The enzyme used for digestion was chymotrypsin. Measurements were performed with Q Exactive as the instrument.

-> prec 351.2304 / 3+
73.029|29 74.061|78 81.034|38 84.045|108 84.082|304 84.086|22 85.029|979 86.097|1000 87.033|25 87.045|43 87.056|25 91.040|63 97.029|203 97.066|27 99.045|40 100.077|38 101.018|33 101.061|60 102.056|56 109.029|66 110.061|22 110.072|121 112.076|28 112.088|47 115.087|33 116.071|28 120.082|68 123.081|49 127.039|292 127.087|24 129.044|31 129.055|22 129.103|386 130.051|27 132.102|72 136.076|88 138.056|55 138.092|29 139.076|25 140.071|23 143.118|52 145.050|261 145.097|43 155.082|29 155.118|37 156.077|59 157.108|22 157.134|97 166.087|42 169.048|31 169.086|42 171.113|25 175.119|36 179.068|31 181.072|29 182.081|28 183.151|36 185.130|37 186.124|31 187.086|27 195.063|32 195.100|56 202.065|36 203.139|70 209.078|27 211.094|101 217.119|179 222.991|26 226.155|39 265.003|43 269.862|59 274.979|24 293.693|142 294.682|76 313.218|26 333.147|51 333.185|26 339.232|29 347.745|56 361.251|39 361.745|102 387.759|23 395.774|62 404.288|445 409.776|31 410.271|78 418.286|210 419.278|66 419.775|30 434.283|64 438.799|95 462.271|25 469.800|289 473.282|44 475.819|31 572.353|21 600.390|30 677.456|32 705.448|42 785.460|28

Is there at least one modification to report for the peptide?
Modifications to report: none.

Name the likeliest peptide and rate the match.
LAKRRPLPT (0.98)

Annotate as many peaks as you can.
86.097 imm. L/I | 84.082 imm. K-NH3 | 469.800 y8++ | 418.286 b7++ | 217.119 y2+ | 361.745 b6++ | 157.134 a2+ | 74.061 imm. T | 434.283 y7++ | 102.056 y1-H2O+ | 112.088 imm. R-NH3 | 705.448 b6-NH3+ | 185.130 b2+ | 409.776 b7-NH3++ | 313.218 b3+

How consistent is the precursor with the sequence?
Compared with the calculated m/z (351.2293), the error amounts to +3.0 ppm.